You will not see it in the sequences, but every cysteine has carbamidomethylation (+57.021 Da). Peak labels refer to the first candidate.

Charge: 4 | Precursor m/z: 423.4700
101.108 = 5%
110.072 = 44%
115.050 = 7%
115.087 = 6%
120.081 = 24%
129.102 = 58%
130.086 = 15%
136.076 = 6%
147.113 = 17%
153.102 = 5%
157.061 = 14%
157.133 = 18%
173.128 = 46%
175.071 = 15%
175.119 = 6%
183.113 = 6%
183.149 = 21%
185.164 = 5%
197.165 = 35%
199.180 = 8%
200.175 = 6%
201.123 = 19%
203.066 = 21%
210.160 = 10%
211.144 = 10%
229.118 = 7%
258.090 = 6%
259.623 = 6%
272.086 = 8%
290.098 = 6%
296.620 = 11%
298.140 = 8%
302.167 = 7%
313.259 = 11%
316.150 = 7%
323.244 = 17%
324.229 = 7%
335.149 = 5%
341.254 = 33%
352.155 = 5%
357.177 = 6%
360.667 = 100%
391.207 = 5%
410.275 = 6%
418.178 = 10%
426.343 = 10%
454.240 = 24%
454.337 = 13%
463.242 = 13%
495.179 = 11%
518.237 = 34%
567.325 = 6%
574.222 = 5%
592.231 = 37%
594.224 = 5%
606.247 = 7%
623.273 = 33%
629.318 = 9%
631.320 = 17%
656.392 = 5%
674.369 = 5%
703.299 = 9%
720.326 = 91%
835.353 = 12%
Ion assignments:
147.113,y1 +K
463.242,y3 +CR
623.273,y4 +C
720.326,y5 +P
360.667,y5++
835.353,y6 +D
418.178,y6++
518.237,y8++ +SL
341.254,b3 +KVL
454.337,b4 +I
656.392,b6 +SD
129.102,y1-H2O
130.086,y1-NH3
606.247,y4-NH3
703.299,y5-NH3
352.155,y5-NH3++
210.160,b2-H2O
211.144,b2-NH3
323.244,b3-H2O
324.229,b3-NH3
101.108,a1
200.175,a2
313.259,a3
426.343,a4
173.128,internal IS-CO
175.071,internal SD-CO
183.113,internal IS-H2O
201.123,internal IS
203.066,internal SD
229.118,internal LD
258.090,internal PC
272.086,internal SDS-H2O
290.098,internal SDS
298.140,internal ISD-H2O
316.150,internal ISD
574.222,internal PCCR
Best hit: KVLISDSLDPCCRK
Posterior probability: 0.99
Formula: C70H123N21O23S2
Precursor mass error: -2.0 ppm
Intensity explained: 66%
Protein: D-3-phosphoglycerate dehydrogenase (PHGDH, O43175)
Precursor neutral mass: 1689.851 Da

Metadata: The sample under study is from Homo sapiens. Sample conditions: strain: HUVEC (primary human umbilical vein endothelial cells); material: endothelial cells; treatment: interleukin 1-beta; extract: cytoplasmic fraction; method: Q Exactive, data-dependent acquisition, label-free. The protease used was trypsin. Dissociation method: HCD.